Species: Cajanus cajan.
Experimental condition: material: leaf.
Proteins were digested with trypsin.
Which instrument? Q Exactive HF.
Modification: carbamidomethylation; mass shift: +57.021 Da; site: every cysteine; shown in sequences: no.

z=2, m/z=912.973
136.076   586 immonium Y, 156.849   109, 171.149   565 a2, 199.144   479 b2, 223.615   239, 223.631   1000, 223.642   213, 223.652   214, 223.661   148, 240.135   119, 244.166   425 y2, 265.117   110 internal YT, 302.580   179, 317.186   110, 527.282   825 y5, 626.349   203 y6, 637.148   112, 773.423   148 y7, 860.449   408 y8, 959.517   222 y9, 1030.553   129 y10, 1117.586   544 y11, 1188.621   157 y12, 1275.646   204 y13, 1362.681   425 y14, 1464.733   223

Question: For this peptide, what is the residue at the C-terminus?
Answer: Lysine [K].

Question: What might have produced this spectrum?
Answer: VVYTSSASAVSFVGPEPK (near certain, 99%)

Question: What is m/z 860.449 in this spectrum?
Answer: The ion y8 accounts for m/z 860.449: the last 8 residues (SFVGPEPK), charge 1+.

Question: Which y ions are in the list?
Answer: y2, y5, y6, y7, y8, y9, y10, y11, y12, y13 and y14.